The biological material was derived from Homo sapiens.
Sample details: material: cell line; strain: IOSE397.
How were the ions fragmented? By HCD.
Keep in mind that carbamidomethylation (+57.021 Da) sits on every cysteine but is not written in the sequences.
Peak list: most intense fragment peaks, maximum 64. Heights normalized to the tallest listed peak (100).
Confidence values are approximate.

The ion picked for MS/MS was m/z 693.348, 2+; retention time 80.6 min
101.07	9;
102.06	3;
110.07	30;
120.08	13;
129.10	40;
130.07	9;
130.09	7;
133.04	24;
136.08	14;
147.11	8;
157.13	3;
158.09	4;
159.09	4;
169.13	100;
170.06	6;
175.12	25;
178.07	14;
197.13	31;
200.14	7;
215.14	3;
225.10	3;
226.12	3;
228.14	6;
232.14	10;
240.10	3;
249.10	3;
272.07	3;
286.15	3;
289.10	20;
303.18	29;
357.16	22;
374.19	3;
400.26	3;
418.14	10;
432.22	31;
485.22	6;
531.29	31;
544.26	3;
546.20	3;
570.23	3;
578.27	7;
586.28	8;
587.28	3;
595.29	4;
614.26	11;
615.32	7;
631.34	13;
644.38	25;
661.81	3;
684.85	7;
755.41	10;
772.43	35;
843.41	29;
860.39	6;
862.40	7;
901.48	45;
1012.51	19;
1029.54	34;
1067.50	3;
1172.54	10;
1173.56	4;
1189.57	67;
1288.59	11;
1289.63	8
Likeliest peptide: PVCQEQLVEAGR
Match confidence: 0.99
Modifications: only the fixed ones
Elemental formula: C57H96N18O20S
Monoisotopic mass: 1384.6769 Da
Explained intensity: 68%
Bond coverage: 10 of 11
Protein's organism: Homo sapiens
Residues whose order the peaks leave open: P1-V2
Matched peaks: 101.07 is immonium Q, 102.06 is immonium E, 133.04 is immonium C(cam), 158.09 is y1-NH3+, 169.13 is a2+, 175.12 is y1+, 197.13 is b2+, 232.14 is y2+, 286.15 is y3-NH3+, 289.10 is int CQ, 303.18 is y3+, 357.16 is b3+, 418.14 is int CQE, 432.22 is y4+, 485.22 is b4+, 531.29 is y5+, 546.20 is int CQEQ, 586.28 is y10-H2O++, 595.29 is y10++, 614.26 is b5+, 644.38 is y6+, 755.41 is y7-NH3+, 772.43 is y7+, 901.48 is y8+, 1012.51 is y9-NH3+, 1029.54 is y9+, 1172.54 is y10-NH3+, 1189.57 is y10+